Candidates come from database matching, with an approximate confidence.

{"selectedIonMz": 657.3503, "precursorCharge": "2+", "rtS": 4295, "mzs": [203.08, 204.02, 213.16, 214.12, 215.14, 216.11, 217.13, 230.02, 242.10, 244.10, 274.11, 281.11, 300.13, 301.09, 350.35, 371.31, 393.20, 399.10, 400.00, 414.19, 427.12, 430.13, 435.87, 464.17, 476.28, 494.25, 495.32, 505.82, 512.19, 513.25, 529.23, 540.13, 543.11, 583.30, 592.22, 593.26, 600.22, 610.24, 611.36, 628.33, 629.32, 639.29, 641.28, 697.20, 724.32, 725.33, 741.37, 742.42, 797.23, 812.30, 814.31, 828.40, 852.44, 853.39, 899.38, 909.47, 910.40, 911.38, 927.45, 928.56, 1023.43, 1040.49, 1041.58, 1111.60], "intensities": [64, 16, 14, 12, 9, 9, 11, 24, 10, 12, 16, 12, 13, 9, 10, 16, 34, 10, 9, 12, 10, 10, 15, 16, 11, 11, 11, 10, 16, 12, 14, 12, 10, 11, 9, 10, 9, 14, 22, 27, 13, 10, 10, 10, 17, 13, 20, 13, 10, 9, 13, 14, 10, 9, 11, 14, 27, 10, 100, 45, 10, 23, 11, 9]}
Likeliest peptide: VLDNGEIEGIAAL
Assignment confidence: near certain, 99%
Competing matches: none
Calculated mass: 1312.6874 Da; Error: -1.1 ppm; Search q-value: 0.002; Observed mass: 1312.686 Da
Assignments:
927.45  b9
203.08  y2
928.56  b9 13C
910.40  b9-NH3
628.33  b6
1040.49  b10
741.37  b7
724.32  b7-NH3
274.11  y3
909.47  b9-H2O
213.16  b2
610.24  b6-H2O
629.32  b6 13C
300.13  a3
414.19  a4
1041.58  b10 13C
911.38  b9-NH3 13C
852.44  b8-H2O
1111.60  b11

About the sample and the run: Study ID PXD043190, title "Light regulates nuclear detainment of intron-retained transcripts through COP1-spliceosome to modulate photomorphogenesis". In terms of species, the sample is from Arabidopsis thaliana. Experimental condition: genotype: DCS6 overexpression (YFP tag); treatment: immunoprecipitation bait DCS6 (YFP tag). Peptides were generated by digestion with trypsin. These are HCD spectra acquired on Orbitrap Fusion. MS2 resolution: low (0.5 m/z tolerance).